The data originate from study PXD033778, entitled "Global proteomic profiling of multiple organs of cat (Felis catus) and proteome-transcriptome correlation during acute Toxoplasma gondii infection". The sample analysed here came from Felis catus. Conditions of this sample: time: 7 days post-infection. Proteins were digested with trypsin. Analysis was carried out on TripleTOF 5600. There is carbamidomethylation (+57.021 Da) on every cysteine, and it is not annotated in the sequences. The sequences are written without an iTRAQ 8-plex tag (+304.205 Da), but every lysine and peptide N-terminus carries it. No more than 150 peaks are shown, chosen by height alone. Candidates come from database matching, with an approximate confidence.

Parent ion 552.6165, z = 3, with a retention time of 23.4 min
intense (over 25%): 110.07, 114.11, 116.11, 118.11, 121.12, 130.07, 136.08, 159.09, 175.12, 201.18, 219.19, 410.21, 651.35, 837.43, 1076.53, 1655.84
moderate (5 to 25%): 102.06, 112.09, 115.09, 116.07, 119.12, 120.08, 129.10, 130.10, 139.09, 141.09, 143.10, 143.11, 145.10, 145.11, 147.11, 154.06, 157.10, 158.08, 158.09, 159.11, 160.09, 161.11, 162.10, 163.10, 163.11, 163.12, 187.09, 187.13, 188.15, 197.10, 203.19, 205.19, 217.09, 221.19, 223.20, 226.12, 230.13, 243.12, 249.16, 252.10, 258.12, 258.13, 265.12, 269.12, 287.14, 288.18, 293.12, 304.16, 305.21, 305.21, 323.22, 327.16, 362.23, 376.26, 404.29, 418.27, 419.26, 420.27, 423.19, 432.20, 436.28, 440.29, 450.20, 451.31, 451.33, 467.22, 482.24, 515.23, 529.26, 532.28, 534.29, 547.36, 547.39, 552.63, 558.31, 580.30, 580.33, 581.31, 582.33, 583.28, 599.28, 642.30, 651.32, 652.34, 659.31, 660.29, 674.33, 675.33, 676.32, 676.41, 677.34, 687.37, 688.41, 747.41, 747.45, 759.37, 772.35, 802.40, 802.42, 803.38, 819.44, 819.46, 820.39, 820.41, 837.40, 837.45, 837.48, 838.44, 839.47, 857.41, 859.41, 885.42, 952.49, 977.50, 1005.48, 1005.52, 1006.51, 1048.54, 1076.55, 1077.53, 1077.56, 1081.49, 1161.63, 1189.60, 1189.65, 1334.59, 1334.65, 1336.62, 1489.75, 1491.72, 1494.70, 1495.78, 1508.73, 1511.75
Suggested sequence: GGREDWALYER - confident
Modified residues: only the fixed ones
Molecular formula: C66[13C]7H110N21[15N]O22
Calculated mass: 1654.8370 Da
Mass error: -5.6 ppm
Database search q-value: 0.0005
Protein match: 2'-deoxynucleoside 5'-phosphate N-hydrolase 1 (DNPH1, A0ABI8AKR4)
Organism: Felis catus
Measured neutral mass: 1654.828 Da
Interpreted peaks:
mz,ion
175.12,y1 +R
304.16,y2 +E
467.22,y3 +Y
580.30,y4 +L
651.35,y5 +A
837.43,y6 +W
1081.49,y8 +ED
362.23,b1 +G
419.26,b2 +G
288.18,b3^2 +R
819.44,b5 +ED
410.21,b5^2
1005.52,b6 +W
1076.53,b7 +A
1189.65,b8 +L
158.09,y1-17
287.14,y2-17
450.20,y3-17
820.41,y6-17
687.37,b4-17
802.40,b5-17
547.36,a3
1655.84,precursor
136.08,Imm-Y
159.09,Imm-W
305.21,tag ion
114.11,reporter
116.11,reporter
118.11,reporter
119.12,reporter
121.12,reporter